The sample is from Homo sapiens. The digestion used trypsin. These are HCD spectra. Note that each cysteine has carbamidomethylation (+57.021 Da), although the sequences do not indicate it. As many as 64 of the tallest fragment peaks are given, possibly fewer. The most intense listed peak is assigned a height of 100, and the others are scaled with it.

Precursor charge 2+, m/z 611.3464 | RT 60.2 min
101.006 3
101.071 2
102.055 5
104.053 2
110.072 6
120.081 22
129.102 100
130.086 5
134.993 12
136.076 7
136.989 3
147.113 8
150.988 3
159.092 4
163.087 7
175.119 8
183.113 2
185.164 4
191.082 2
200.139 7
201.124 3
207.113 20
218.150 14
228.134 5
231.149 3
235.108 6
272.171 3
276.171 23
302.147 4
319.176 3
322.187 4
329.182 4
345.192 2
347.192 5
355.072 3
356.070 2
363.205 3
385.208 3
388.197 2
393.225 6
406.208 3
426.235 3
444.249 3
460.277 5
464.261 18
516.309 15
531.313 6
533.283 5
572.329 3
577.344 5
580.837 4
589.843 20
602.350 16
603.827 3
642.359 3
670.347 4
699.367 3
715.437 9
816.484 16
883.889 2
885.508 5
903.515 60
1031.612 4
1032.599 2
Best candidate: (+43.01)-FKSTIAALEAK
Probability: 99%
PTMs: carbamylation on the N-terminus | Elemental formula: C55H92N14O17 | Cleavages seen: 10 of 10 | Protein: Myosin-11 (MYH11, P35749) | Organism: Homo sapiens | Measured neutral mass: 1220.678 Da
Annotated peaks: 102.06: imm E | 120.08: imm F | 129.10: y1-H2O | 130.09: y1-NH3 | 147.11: y1 | 163.09: a1 | 191.08: b1 | 200.14: y2-H2O | 201.12: y2-NH3 | 218.15: y2 | 302.15: b2-NH3 | 319.18: b2 | 329.18: y3-H2O | 347.19: y3 | 385.21: internal-AALE | 388.20: b3-H2O | 406.21: b3 | 460.28: y4 | 516.31: y10^2+ | 531.31: y5 | 602.35: y6 | 715.44: y7 | 816.48: y8 | 885.51: y9-H2O | 903.52: y9 | 1031.61: y10